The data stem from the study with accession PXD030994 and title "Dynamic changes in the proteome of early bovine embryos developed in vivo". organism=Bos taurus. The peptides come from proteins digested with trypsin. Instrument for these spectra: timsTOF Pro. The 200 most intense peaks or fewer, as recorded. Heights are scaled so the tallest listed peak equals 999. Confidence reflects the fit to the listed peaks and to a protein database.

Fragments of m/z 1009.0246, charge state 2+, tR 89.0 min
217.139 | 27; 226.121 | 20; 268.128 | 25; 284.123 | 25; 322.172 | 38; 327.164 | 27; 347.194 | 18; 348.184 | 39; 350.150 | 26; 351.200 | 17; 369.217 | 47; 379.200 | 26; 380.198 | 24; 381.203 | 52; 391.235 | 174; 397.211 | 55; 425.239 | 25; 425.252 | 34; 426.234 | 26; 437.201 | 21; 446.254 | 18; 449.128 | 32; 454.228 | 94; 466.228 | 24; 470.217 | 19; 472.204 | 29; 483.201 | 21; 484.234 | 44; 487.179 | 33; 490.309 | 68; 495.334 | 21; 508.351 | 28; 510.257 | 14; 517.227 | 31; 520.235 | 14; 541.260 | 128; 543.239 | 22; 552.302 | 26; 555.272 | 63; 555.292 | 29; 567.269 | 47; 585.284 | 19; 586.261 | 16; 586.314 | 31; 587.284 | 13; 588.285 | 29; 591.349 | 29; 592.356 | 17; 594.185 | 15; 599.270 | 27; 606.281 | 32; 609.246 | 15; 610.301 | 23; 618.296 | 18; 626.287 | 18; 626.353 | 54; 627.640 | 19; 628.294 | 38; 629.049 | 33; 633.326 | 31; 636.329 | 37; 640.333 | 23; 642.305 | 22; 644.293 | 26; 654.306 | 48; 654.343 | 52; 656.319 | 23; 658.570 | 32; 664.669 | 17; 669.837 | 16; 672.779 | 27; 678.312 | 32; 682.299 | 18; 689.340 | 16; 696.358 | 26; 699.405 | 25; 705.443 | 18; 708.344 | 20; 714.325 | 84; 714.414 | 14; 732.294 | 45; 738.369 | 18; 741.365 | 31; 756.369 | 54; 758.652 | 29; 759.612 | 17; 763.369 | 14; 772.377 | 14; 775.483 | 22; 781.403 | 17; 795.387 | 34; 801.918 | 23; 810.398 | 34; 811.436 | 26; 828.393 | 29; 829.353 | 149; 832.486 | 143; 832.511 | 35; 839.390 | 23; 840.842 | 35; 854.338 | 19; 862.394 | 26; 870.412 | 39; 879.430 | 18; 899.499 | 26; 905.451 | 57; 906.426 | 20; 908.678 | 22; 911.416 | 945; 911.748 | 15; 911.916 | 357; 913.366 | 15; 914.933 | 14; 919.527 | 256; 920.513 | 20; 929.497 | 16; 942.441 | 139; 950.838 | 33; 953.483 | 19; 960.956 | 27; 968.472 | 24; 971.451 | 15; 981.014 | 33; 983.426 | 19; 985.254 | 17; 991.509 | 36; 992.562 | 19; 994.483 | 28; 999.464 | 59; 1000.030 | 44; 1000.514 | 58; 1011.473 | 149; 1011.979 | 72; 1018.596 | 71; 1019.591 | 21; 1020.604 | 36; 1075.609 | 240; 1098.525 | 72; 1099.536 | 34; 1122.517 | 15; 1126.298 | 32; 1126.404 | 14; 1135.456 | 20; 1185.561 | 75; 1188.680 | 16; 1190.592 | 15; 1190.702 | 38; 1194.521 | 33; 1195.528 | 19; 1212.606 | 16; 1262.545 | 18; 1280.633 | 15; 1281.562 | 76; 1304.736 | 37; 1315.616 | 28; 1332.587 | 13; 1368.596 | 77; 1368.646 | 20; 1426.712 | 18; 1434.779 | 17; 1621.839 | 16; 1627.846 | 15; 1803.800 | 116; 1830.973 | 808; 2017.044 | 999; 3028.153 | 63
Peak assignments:
391.24: y3 +LMK
490.31: y4 +V
591.35: y5 +T
775.48: y7 +AL
832.49: y8 +G
919.53: y9 +S
1018.60: y10 +V
1075.61: y11 +G
1188.68: y12 +L
1830.97: y18
284.12: b3 +GEP
397.21: b4 +I
484.23: b5 +S
585.28: b6 +T
714.33: b7 +E
829.35: b8 +D
942.44: b9 +L
999.46: b10 +G
1098.53: b11 +V
1185.56: b12 +S
1426.71: b15 +GAL
801.92: y16-H2O(2+)
379.20: b4-H2O
466.23: b5-H2O
567.27: b6-H2O
1000.03: prec-H2O(2+)
1000.51: prec-NH3(2+)
2017.04: prec
592.36: y5+i
1019.59: y10+i
1099.54: b11+i
Hits:
  GEPISTEDLGVSGALTVLMK	99%
Formula: C87H149N21O31S; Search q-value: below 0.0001; Protein match: C-1-tetrahydrofolate synthase, cytoplasmic (MTHFD1, A4FUD0); Protein's organism: Bos taurus; Stretches of unproven order: G1-E2, A14-L15, L18-K20